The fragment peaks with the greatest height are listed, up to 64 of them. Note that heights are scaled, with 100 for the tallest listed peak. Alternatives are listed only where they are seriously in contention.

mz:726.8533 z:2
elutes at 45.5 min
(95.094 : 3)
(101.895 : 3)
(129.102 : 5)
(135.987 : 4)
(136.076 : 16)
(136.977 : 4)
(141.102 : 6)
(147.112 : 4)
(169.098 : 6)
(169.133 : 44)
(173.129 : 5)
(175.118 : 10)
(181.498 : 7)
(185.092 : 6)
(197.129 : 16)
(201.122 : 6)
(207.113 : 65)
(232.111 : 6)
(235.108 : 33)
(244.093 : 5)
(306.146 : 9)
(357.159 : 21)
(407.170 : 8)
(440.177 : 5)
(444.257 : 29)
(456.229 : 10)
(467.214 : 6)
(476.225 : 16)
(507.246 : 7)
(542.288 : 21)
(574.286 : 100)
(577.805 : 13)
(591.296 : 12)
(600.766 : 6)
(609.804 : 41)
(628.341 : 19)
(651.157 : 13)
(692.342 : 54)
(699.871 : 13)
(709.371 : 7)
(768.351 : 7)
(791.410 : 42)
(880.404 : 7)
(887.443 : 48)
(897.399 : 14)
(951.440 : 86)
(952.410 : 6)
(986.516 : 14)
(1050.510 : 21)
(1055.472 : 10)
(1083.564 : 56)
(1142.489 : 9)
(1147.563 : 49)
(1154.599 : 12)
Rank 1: AYAPVC(+57.02)VTM(+15.99)PTAR (0.99)
Mods: carbamidomethylation on C6 and oxidation on M9
Precursor mass error: +1.3 ppm
Explained intensity: 85%
Cleavages seen: 9 of 12
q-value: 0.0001
Protein match: Photosystem II 5 kDa protein, chloroplastic (KIW84_074848, A0A9D4VSA9)
Position in protein: 91-103
Species: Pisum sativum
Precursor neutral mass: 1451.692 Da
Order not fixed by the main ion series: A1-Y2, P10-A12
Assignments: imm(Y) at 136.076, AP-28 internal at 141.102, AP internal at 169.098, PV-28 internal at 169.133, VT-28 internal at 173.129, y1 at 175.118, PV internal at 197.129, VT internal at 201.122, a2 at 207.113, b2 at 235.108, b3 at 306.146, PVC(+57.02) internal at 357.159, y4 at 444.257, PVC(+57.02)V internal at 456.229, y8-18^2 at 467.214, y8^2 at 476.225, y10-64^2 at 542.288, y10^2 at 574.286, y11-64^2 at 577.805, y5 at 591.296, y11^2 at 609.804, y6-64 at 628.341, y6 at 692.342, y7 at 791.410, y8-64 at 887.443, y8 at 951.440, y9-64 at 986.516, y9 at 1050.510, y10-64 at 1083.564, y10 at 1147.563, y11-64 at 1154.599

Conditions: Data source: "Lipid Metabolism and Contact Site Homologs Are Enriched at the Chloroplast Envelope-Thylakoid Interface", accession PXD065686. Sample species: Lathyrus oleraceus. The sample: material: chloroplast membrane fraction; extract: sucrose gradient membrane fraction, in-gel tryptic digest. Protein digestion was performed with trypsin. Acquisition was done on Orbitrap Eclipse.